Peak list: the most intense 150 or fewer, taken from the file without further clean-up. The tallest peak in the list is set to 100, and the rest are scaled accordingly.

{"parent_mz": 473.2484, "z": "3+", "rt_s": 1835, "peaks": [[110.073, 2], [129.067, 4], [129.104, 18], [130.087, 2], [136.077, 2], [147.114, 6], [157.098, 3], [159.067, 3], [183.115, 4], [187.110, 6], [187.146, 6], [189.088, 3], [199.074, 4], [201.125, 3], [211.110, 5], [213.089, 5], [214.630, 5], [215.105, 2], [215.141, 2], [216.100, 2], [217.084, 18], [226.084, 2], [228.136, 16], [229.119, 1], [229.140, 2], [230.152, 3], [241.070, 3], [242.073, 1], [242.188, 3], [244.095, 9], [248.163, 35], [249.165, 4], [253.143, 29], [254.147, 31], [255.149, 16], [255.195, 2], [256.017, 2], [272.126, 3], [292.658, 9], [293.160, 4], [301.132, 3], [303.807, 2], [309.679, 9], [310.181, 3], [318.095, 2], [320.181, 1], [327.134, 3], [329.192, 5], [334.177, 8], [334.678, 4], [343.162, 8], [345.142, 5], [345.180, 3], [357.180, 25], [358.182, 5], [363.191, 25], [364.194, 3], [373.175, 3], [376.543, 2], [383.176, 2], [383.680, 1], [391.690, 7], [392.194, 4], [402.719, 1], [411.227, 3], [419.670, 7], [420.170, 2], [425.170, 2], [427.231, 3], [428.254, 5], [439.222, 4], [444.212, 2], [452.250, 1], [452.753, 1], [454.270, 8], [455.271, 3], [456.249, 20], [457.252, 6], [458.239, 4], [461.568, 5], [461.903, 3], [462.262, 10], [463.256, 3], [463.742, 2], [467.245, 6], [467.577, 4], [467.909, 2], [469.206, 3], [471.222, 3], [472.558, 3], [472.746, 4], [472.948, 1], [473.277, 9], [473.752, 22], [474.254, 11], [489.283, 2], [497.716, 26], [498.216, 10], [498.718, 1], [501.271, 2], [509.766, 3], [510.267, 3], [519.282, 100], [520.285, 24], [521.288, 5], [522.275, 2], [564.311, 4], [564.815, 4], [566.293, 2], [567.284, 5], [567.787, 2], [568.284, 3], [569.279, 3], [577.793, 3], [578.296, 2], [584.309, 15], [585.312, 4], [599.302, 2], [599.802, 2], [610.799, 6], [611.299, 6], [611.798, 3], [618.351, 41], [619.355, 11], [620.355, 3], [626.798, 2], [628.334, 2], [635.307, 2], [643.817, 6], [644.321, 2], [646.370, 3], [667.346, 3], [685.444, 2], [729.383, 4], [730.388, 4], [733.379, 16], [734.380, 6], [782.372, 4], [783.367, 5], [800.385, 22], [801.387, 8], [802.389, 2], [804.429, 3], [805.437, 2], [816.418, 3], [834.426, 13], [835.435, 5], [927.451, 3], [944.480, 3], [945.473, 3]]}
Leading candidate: INEVQTDVGVDTK (99%)
Formula: C59H100N16O24; Protein match: Twinfilin-1 (TWF1, Q12792); Residues: 159-171
Annotation: 129.104 is y1-18, 130.087 is y1-17, 147.114 is y1, 157.098 is int VG, 187.110 is int DV-28, 189.088 is int TD-28, 199.074 is int TD-18, 201.125 is int EV-28, 211.110 is b2-17, 215.105 is int DV, 216.100 is int NE-28, 217.084 is int TD, 226.084 is int NE-18, 228.136 is b2, 229.119 is int EV, 229.140 is b2 iso1, 230.152 is y2-18, 244.095 is int NE, 248.163 is y2, 249.165 is y2 iso1, 272.126 is int DVG, 309.679 is y6^2+, 310.181 is y6^2+ iso1, 327.134 is int QTD-18, 343.162 is int NEV, 345.142 is int QTD, 345.180 is y3-18, 357.180 is b3, 358.182 is b3 iso1, 363.191 is y3, 364.194 is y3 iso1, 373.175 is int TDVG, 428.254 is a4, 439.222 is b4-17, 444.212 is int VQTD, 456.249 is b4, 457.252 is b4 iso1, 462.262 is y4, 467.245 is parent-18^3+, 467.577 is parent-18^3+ iso1, 467.909 is parent-18^3+ iso2, 471.222 is int NEVQ, 501.271 is y5-18, 519.282 is y5, 520.285 is y5 iso1, 521.288 is y5 iso2, 522.275 is y10-18^2+, 566.293 is b5-18, 567.284 is b5-17, 568.284 is b5-17 iso1, 584.309 is b5, 585.312 is b5 iso1, 618.351 is y6, 619.355 is y6 iso1, 620.355 is y6 iso2, 643.817 is y12-18^2+, 644.321 is y12-18^2+ iso1, 667.346 is b6-18, 733.379 is y7, 734.380 is y7 iso1, 782.372 is b7-18, 800.385 is b7, 801.387 is b7 iso1, 802.389 is b7 iso2, 816.418 is y8-18, 834.426 is y8, 835.435 is y8 iso1, 944.480 is y9-18

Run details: Species sampled: Homo sapiens. The proteins were cleaved with trypsin. The peptide ions were fragmented by HCD.